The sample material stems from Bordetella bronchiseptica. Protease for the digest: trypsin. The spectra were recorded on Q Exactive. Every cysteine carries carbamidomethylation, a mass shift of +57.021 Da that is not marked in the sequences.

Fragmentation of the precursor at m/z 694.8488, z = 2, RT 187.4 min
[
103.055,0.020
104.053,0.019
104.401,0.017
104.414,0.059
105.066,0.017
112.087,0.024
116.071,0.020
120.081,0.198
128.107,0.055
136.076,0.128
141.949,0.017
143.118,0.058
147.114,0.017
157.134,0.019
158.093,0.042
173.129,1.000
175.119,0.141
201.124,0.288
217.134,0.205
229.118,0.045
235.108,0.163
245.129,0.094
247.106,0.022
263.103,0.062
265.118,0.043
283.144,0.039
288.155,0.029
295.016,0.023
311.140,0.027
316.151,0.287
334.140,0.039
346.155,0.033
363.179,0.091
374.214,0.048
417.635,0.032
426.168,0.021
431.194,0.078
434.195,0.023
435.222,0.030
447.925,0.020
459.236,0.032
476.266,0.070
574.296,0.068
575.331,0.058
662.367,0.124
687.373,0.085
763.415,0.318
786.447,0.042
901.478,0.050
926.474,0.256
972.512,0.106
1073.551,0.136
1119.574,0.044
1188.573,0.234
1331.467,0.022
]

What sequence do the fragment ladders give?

Since the precursor at m/z 694.8488 has charge 2+, its neutral mass is 1387.683 Da.

y-ion series, C-terminus onward, starting at 19.018 (water plus a proton):
y1 175.119: +156.101 = R
y3 363.179: +188.060 = a gap (could be G + M, or S + T, in either order)
y4 476.266: +113.087 = L/I
y5 575.331: +99.065 = V
y6 662.367: +87.036 = S
y7 763.415: +101.048 = T
y8 926.474: +163.059 = Y
y9 1073.551: +147.077 = F
y10 1188.573: +115.022 = D
MH+ exceeds the last y ion by 200.12, corresponding to a gap (could be L/I + S, or T + V, in either order)

b-ion series, N-terminus onward, starting at 1.007 (a proton):
b2 201.124: +200.117 = a gap (could be L/I + S, or T + V, in either order)
b3 316.151: +115.027 = D

These singly charged ions give only part of the sequence: [200.117 Da]DFYTSVL[188.060 Da]R. L is written for L/I.

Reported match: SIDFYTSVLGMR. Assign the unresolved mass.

Gap 200.117 -> SI (200.116)
Gap 188.060 -> GM (188.062)
The whole peptide comes to 1387.681 Da, against 1387.683 measured.

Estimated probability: 99%
Marked peaks: [(104.053, "Imm-M"), (112.087, "Imm-R-NH3"), (120.081, "Imm-F"), (136.076, "Imm-Y"), (158.093, "y_1-NH3"), (173.129, "a_2"), (175.119, "y_1"), (201.124, "b_2"), (229.118, "internal ID"), (235.108, "internal DF-CO"), (247.106, "internal YT-H2O"), (263.103, "internal DF"), (265.118, "internal YT"), (283.144, "internal FY-CO"), (288.155, "a_3"), (311.140, "internal FY"), (316.151, "b_3"), (346.155, "y_3-NH3"), (363.179, "y_3"), (426.168, "internal DFY"), (459.236, "y_4-NH3"), (476.266, "y_4"), (575.331, "y_5"), (662.367, "y_6"), (763.415, "y_7"), (926.474, "y_8"), (1073.551, "y_9"), (1188.573, "y_10")]
Looks chimeric with: GLPFADVLAEAQR, charge 2, m/z 693.87; its peaks: y_3 374.214, y_5 574.296, y_7 786.447, y_8 901.478, y_9 972.512, y_10 1119.574